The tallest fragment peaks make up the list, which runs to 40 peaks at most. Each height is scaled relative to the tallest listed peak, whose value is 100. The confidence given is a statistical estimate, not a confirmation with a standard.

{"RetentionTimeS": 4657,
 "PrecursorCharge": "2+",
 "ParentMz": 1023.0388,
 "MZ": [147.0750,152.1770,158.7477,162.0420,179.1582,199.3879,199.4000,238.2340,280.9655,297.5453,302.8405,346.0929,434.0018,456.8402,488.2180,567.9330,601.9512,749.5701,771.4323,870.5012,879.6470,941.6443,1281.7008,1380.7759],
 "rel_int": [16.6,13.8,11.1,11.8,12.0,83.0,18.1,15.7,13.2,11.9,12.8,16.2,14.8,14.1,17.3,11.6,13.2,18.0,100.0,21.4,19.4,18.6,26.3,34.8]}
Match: AMGLDIVNM[Oxidation]TLVPEVSLAR
Confidence in the match: possible
Neutral mass: 2044.063 Da
Marked peaks:
y7	771.4323
y8	870.5012
b5	488.2180
y13-CH4SO	1380.7759

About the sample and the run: Organism of origin: Schistosoma mansoni. Enzyme used for proteolysis: trypsin. The instrument in this experiment was Q Exactive HF.